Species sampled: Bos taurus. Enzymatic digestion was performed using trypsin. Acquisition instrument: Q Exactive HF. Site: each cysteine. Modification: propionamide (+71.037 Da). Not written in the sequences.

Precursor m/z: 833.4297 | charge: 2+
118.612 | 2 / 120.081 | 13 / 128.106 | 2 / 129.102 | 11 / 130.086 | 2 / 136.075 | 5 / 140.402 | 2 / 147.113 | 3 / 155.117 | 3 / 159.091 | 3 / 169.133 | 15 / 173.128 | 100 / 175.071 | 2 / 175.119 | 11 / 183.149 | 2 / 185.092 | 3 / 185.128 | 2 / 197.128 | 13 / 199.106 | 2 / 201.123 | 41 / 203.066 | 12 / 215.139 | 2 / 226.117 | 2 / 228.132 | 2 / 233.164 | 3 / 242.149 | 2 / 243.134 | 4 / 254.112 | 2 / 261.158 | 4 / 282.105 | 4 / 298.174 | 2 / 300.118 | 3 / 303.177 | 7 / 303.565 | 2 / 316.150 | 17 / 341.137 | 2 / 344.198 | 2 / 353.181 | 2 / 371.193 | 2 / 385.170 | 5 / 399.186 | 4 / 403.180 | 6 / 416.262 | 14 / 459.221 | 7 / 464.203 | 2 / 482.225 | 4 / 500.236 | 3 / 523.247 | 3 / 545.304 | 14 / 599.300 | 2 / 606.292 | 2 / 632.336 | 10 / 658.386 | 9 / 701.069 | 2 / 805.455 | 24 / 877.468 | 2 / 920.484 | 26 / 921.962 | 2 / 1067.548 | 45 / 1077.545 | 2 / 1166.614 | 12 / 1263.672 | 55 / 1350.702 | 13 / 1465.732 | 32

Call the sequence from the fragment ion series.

Precursor record: m/z 833.4297 | charge 2+ | neutral mass 1664.845 Da.

y series | from C-terminus | start H2O + H+ (19.018):
y1 175.119: +156.101 = R
y2 303.177: +128.058 = Q
y3 416.262: +113.085 = L/I
y4 545.304: +129.042 = E
y5 658.386: +113.082 = L/I
y6 805.455: +147.069 = F
y7 920.484: +115.029 = D
y8 1067.548: +147.064 = F
y9 1166.614: +99.066 = V
y10 1263.672: +97.058 = P
y11 1350.702: +87.030 = S
y12 1465.732: +115.030 = D
From the last y ion up to MH+: 200.12 = a gap that fits L/I + S, or T + V (order open)

Reading the b ions from the N-terminus, with a proton (1.007) as the start:
b2 201.123: +200.116 = a gap that fits L/I + S, or T + V (order open)
b3 316.150: +115.027 = D
b4 403.180: +87.030 = S
b5 500.236: +97.056 = P
b6 599.300: +99.064 = V

What the steps support is (200.116 Da)DSPVFDFLELQR; they leave the rest open. I and L are not distinguished.

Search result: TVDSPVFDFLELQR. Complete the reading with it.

TV accounts for the 200.116 gap (calc. 200.116).
The whole peptide comes to 1664.841 Da, against 1664.845 measured.

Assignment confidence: 99%
Identified fragments:
120.08: immonium F
169.13: internal PV-CO
173.13: a2+
175.07: internal DS-CO
175.12: y1+
185.09: internal SP
197.13: internal PV
201.12: b2+
203.07: internal DS
215.14: internal LE-CO
233.16: internal FL-CO
242.15: internal LQ
243.13: internal LE
261.16: internal FL
282.11: internal DSP-H2O
300.12: internal DSP
303.18: y2+
316.15: b3+
344.20: internal PVF
353.18: internal ELQ-H2O
371.19: internal ELQ
385.17: b4-H2O+
399.19: internal VDSP
403.18: b4+
416.26: y3+
459.22: internal PVFD
482.23: b5-H2O+
500.24: b5+
545.30: y4+
599.30: b6+
606.29: internal PVFDF
632.34: y10++
658.39: y5+
805.46: y6+
920.48: y7+
1067.55: y8+
1166.61: y9+
1263.67: y10+
1350.70: y11+
1465.73: y12+